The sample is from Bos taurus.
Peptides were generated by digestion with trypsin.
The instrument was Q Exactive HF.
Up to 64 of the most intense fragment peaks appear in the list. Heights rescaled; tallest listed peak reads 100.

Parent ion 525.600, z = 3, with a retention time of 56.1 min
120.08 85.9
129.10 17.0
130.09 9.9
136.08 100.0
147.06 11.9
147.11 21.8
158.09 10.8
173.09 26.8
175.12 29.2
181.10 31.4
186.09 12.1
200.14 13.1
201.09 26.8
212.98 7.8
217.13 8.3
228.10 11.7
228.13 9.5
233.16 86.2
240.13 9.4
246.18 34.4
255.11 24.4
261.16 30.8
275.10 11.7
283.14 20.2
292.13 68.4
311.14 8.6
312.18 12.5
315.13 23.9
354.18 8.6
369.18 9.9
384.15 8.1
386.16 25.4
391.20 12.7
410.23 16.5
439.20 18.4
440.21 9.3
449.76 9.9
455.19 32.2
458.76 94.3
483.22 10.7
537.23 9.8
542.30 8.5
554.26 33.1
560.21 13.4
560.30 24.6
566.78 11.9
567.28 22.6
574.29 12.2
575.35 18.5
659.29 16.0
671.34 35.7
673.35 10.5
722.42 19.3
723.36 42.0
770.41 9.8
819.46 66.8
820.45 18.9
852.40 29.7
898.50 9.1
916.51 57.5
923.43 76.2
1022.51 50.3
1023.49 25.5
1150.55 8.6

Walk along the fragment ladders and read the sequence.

The precursor sits at m/z 525.600 with charge 3+, so the neutral mass is 1573.778 Da.

Stepping through the y ions from the C-terminus, beginning from water plus a proton (19.018):
y1 147.11: +128.09 = K
y2 246.18: +99.07 = V
y? 575.35: +329.17 = a stretch that the mass alone does not identify
y? 722.42: +147.07 = F
y? 819.46: +97.04 = P
y? 916.51: +97.05 = P
MH+ - last y ion: 658.28 = a stretch that the mass alone does not identify

b series, reading in from the N-terminus, initial value a proton (1.007):
b2 201.09: +200.08 = perhaps A + E (order unknown)
b3 315.13: +114.04 = N
b4 386.16: +71.03 = A
b5 560.21: +174.05 = C(+71.04)
b6 659.29: +99.08 = V

Combined: [gap 200.08]NAC(pam)VPPF[gap 329.17]VK. These steps give only the mass of each gap.

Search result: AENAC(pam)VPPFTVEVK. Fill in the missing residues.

AE weighs 200.080, for the gap of 200.08.
TVE weighs 329.159, for the gap of 329.17.
The peptide's calculated mass is 1573.781 Da.

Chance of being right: 99%
Fragment matches: 147.11: y1+; 246.18: y2+; 575.35: y5+; 722.42: y6+; 819.46: y7+; 410.23: y7++; 916.51: y8+; 458.76: y8++; 201.09: b2+; 315.13: b3+; 386.16: b4+; 560.21: b5+; 659.29: b6+; 129.10: y1-H2O+; 130.09: y1-NH3+; 898.50: y8-H2O+; 449.76: y8-H2O++; 173.09: a2+; 542.30: int PPFTV; 574.29: int PFTVE; 671.34: int PPFTVE; 673.35: int PFTVEV; 120.08: imm. F